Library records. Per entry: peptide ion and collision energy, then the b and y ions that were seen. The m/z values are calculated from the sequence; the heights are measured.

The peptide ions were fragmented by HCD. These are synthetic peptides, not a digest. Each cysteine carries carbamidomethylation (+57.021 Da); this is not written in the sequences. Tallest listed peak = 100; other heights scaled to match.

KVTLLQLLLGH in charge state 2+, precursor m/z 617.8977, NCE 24
moz: 156.077, h: 100, id: y1+
moz: 213.098, h: 97, id: y2+
moz: 228.171, h: 49, id: b2+
moz: 326.182, h: 55, id: y3+
moz: 329.218, h: 13, id: b3+
moz: 439.266, h: 26, id: y4+
moz: 442.302, h: 25, id: b4+
moz: 504.316, h: 6, id: y9++
moz: 540.363, h: 2, id: b10++
moz: 552.350, h: 29, id: y5+
moz: 553.850, h: 4, id: y10++
moz: 555.386, h: 36, id: b5+
moz: 680.409, h: 42, id: y6+
moz: 683.445, h: 18, id: b6+
moz: 793.493, h: 34, id: y7+
moz: 796.529, h: 16, id: b7+
moz: 906.577, h: 17, id: y8+
moz: 909.613, h: 27, id: b8+
moz: 1007.625, h: 81, id: y9+
moz: 1022.697, h: 39, id: b9+
moz: 1079.719, h: 40, id: b10+
moz: 1106.693, h: 34, id: y10+

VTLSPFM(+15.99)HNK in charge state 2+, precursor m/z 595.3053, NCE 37
moz: 147.113, h: 23, id: y1+
moz: 201.123, h: 100, id: b2+
moz: 261.156, h: 30, id: y2+
moz: 346.663, h: 4, id: y5++
moz: 395.189, h: 70, id: y6++
moz: 398.215, h: 60, id: y3+
moz: 401.239, h: 7, id: b4+
moz: 438.705, h: 32, id: y7++
moz: 465.231, h: 10, id: b8++
moz: 495.247, h: 3, id: y8++
moz: 545.250, h: 27, id: y4+
moz: 545.771, h: 4, id: y9++
moz: 692.318, h: 26, id: y5+
moz: 789.371, h: 100, id: y6+
moz: 876.403, h: 51, id: y7+
moz: 989.487, h: 17, id: y8+
moz: 1090.535, h: 5, id: y9+

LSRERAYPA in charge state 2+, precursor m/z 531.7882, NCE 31
moz: 187.108, h: 100, id: y2+
moz: 201.123, h: 3, id: b2+
moz: 321.688, h: 18, id: b5++
moz: 350.171, h: 5, id: y3+
moz: 357.206, h: 12, id: b6++
moz: 431.730, h: 6, id: y7++
moz: 438.738, h: 30, id: b7++
moz: 475.246, h: 10, id: y8++
moz: 486.267, h: 7, id: b4+
moz: 487.264, h: 15, id: b8++
moz: 577.309, h: 12, id: y5+
moz: 642.368, h: 2, id: b5+
moz: 706.352, h: 11, id: y6+
moz: 876.469, h: 4, id: b7+

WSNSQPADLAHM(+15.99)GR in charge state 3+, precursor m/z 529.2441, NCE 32
moz: 175.119, h: 3, id: y1+
moz: 232.140, h: 6, id: y2+
moz: 258.621, h: 7, id: y4++
moz: 274.119, h: 10, id: b2+
moz: 294.140, h: 5, id: y5++
moz: 350.682, h: 7, id: y6++
moz: 379.176, h: 9, id: y3+
moz: 388.162, h: 2, id: b3+
moz: 408.195, h: 7, id: y7++
moz: 443.714, h: 7, id: y8++
moz: 475.194, h: 6, id: b4+
moz: 492.240, h: 100, id: y9++
moz: 516.235, h: 23, id: y4+
moz: 556.269, h: 3, id: y10++
moz: 587.272, h: 21, id: y5+
moz: 599.785, h: 10, id: y11++
moz: 603.252, h: 4, id: b5+
moz: 656.807, h: 8, id: y12++
moz: 815.383, h: 12, id: y7+
moz: 886.420, h: 7, id: y8+
moz: 983.473, h: 43, id: y9+
moz: 1111.531, h: 1, id: y10+
moz: 1198.563, h: 1, id: y11+

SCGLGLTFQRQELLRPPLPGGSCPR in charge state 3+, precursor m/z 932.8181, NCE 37
moz: 175.119, h: 26, id: y1+
moz: 248.070, h: 17, id: b2+
moz: 272.172, h: 19, id: y2+
moz: 305.091, h: 35, id: b3+
moz: 365.669, h: 10, id: y7++
moz: 519.263, h: 23, id: y10++
moz: 597.314, h: 9, id: y11++
moz: 633.277, h: 11, id: y6+
moz: 689.329, h: 7, id: b7+
moz: 689.333, h: 7, id: b12++
moz: 710.398, h: 19, id: y13++
moz: 730.330, h: 49, id: y7+
moz: 838.949, h: 9, id: y15++
moz: 880.467, h: 33, id: b15++
moz: 1037.520, h: 100, id: y10+

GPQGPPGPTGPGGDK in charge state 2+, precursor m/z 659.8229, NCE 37
moz: 147.113, h: 15, id: y1+
moz: 155.081, h: 47, id: b2+
moz: 262.140, h: 6, id: y2+
moz: 283.140, h: 27, id: b3+
moz: 319.161, h: 5, id: y3+
moz: 340.162, h: 37, id: b4+
moz: 393.193, h: 3, id: y9++
moz: 437.214, h: 4, id: b5+
moz: 441.719, h: 14, id: y10++
moz: 473.235, h: 33, id: y5+
moz: 490.246, h: 55, id: y11++
moz: 530.257, h: 46, id: y6+
moz: 631.305, h: 10, id: y7+
moz: 631.312, h: 10, id: y14++
moz: 728.357, h: 38, id: y8+
moz: 785.379, h: 46, id: y9+
moz: 882.432, h: 100, id: y10+
moz: 979.484, h: 86, id: y11+
moz: 1036.506, h: 75, id: y12+
moz: 1164.564, h: 5, id: y13+

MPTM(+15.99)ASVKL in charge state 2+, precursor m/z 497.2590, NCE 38
moz: 132.102, h: 35, id: y1+
moz: 229.101, h: 17, id: b2+
moz: 260.197, h: 100, id: y2+
moz: 330.148, h: 25, id: b3+
moz: 359.265, h: 15, id: y3+
moz: 383.212, h: 5, id: y7++
moz: 431.739, h: 40, id: y8++
moz: 446.297, h: 21, id: y4+
moz: 477.184, h: 18, id: b4+
moz: 517.334, h: 29, id: y5+
moz: 548.221, h: 17, id: b5+
moz: 635.253, h: 17, id: b6+
moz: 664.370, h: 24, id: y6+
moz: 734.321, h: 4, id: b7+
moz: 765.417, h: 47, id: y7+
moz: 862.470, h: 31, id: y8+

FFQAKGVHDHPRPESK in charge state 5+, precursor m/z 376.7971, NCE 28
moz: 147.113, h: 51, id: y1+
moz: 234.145, h: 52, id: y2+
moz: 284.156, h: 12, id: y7+++
moz: 357.201, h: 63, id: y6++
moz: 368.184, h: 33, id: y9+++
moz: 420.214, h: 27, id: y11+++
moz: 425.730, h: 96, id: y7++
moz: 458.245, h: 11, id: b8++
moz: 460.240, h: 17, id: y4+
moz: 462.913, h: 28, id: y12+++
moz: 483.244, h: 30, id: y8++
moz: 486.592, h: 100, id: y13+++
moz: 529.278, h: 18, id: y14+++
moz: 551.773, h: 41, id: y9++
moz: 629.818, h: 78, id: y11++
moz: 713.394, h: 45, id: y6+